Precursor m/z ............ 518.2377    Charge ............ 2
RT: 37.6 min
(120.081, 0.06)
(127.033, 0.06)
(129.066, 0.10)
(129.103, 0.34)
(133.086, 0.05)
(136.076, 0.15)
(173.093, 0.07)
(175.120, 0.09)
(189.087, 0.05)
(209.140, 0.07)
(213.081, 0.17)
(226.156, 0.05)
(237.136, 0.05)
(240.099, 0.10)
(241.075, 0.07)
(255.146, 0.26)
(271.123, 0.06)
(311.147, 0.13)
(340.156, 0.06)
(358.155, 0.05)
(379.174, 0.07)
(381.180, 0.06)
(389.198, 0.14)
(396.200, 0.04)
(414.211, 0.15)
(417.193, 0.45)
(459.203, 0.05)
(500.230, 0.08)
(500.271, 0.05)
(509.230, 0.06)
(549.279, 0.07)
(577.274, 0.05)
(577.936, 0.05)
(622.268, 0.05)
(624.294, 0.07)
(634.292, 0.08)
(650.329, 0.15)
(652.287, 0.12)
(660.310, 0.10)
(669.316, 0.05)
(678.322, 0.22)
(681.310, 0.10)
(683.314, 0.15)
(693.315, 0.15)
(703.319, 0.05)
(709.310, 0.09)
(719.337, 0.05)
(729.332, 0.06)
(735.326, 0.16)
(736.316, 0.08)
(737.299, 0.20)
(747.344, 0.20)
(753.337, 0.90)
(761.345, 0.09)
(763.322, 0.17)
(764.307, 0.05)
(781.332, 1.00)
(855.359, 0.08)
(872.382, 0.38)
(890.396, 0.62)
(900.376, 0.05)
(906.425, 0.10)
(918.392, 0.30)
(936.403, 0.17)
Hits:
1) EQRYTCHV	99%
PTMs: none | Formula: C43H66N14O14S | Explained intensity: 52% | Bonds covered: 6 of 7 | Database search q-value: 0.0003 | Observed mass: 1034.461 Da | Order not fixed by the main ion series: Q2-R3
Annotation:
(120.081, 0.06) (?)
(127.033, 0.06) (?)
(129.066, 0.10) (?)
(129.103, 0.34) (?)
(133.086, 0.05) (?)
(136.076, 0.15) (imm Y)
(173.093, 0.07) (?)
(175.120, 0.09) (?)
(189.087, 0.05) (?)
(209.140, 0.07) (?)
(213.081, 0.17) (?)
(226.156, 0.05) (?)
(237.136, 0.05) (y2-H2O)
(240.099, 0.10) (b2-H2O)
(241.075, 0.07) (?)
(255.146, 0.26) (y2)
(271.123, 0.06) (?)
(311.147, 0.13) (?)
(340.156, 0.06) (?)
(358.155, 0.05) (y3)
(379.174, 0.07) (?)
(381.180, 0.06) (?)
(389.198, 0.14) (?)
(396.200, 0.04) (b3-H2O)
(414.211, 0.15) (b3)
(417.193, 0.45) (?)
(459.203, 0.05) (y4)
(500.230, 0.08) (?)
(500.271, 0.05) (?)
(509.230, 0.06) (precursor-H2O++)
(549.279, 0.07) (a4)
(577.274, 0.05) (b4)
(577.936, 0.05) (?)
(622.268, 0.05) (y5)
(624.294, 0.07) (?)
(634.292, 0.08) (?)
(650.329, 0.15) (a5)
(652.287, 0.12) (?)
(660.310, 0.10) (b5-H2O)
(669.316, 0.05) (?)
(678.322, 0.22) (b5)
(681.310, 0.10) (?)
(683.314, 0.15) (?)
(693.315, 0.15) (?)
(703.319, 0.05) (?)
(709.310, 0.09) (?)
(719.337, 0.05) (?)
(729.332, 0.06) (?)
(735.326, 0.16) (?)
(736.316, 0.08) (?)
(737.299, 0.20) (?)
(747.344, 0.20) (?)
(753.337, 0.90) (a6)
(761.345, 0.09) (y6-NH3)
(763.322, 0.17) (b6-H2O)
(764.307, 0.05) (b6-NH3)
(781.332, 1.00) (b6)
(855.359, 0.08) (?)
(872.382, 0.38) (?)
(890.396, 0.62) (a7)
(900.376, 0.05) (b7-H2O)
(906.425, 0.10) (y7)
(918.392, 0.30) (b7)
(936.403, 0.17) (?)

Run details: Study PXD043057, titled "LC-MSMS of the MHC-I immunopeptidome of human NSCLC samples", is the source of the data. The sample under study is from Homo sapiens. Recorded for this sample: material: lung tumor tissue; clinical group: non-small cell lung carcinoma; extract: MHC class I immunoprecipitation (W6/32), eluted peptides. The spectra come from peptides that were not subjected to protease digestion. The measurements were made on orbitrap.